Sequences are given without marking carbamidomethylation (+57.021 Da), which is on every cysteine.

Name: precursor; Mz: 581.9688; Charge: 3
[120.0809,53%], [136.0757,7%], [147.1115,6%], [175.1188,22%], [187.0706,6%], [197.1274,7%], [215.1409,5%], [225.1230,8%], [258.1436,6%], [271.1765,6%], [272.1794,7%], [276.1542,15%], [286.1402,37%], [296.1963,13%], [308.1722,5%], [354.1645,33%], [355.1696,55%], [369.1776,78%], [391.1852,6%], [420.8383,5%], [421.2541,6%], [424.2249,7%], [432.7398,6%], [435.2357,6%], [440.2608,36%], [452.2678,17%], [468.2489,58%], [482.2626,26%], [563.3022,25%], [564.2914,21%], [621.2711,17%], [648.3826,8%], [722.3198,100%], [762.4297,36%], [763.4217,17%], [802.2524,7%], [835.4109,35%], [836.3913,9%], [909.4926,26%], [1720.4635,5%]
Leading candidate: GLHLLNNFITTEDEK
Match confidence: very high
Elemental formula: C77H122N20O26
Calculated monoisotopic mass: 1742.8839 Da
Error: +0.4 ppm
Intensity explained: 38%
Bond coverage: 10 of 14
Source protein: Alkylated DNA repair protein alkB homolog 8 (LOC113508553, A0A7E5X2P1)
Residues: 127-141
Organism: Trichoplusia ni
Precursor neutral mass: 1742.885 Da
Residues the ladder does not order: G1-H3, L5-N6, T11-E12
Annotated peaks:
[120.0809,53%] "imm F", [136.0757,7%] "?", [147.1115,6%] "y1", [175.1188,22%] "?", [187.0706,6%] "?", [197.1274,7%] "?", [215.1409,5%] "?", [225.1230,8%] "?", [258.1436,6%] "y2-18", [271.1765,6%] "?", [272.1794,7%] "?", [276.1542,15%] "y2", [286.1402,37%] "?", [296.1963,13%] "?", [308.1722,5%] "b3", [354.1645,33%] "?", [355.1696,55%] "?", [369.1776,78%] "?", [391.1852,6%] "y3", [420.8383,5%] "?", [421.2541,6%] "b4", [424.2249,7%] "?", [432.7398,6%] "?", [435.2357,6%] "?", [440.2608,36%] "?", [452.2678,17%] "?", [468.2489,58%] "?", [482.2626,26%] "?", [563.3022,25%] "?", [564.2914,21%] "?", [621.2711,17%] "y5", [648.3826,8%] "b6", [722.3198,100%] "y6", [762.4297,36%] "b7", [763.4217,17%] "?", [802.2524,7%] "?", [835.4109,35%] "y7", [836.3913,9%] "?", [909.4926,26%] "b8", [1720.4635,5%] "?"

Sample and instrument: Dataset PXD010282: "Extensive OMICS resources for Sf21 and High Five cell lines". Organisms in this study: Spodoptera frugiperda and Trichoplusia ni. The sample: strain: High Five; material: cells; extract: tryptic peptides, high pH reversed-phase prefractionated; method: MaxQuant Andromeda peak list, HCD FTMS. Peptides were produced with trypsin as the protease. The software merged each recognised isotope cluster into one peak at charge 1.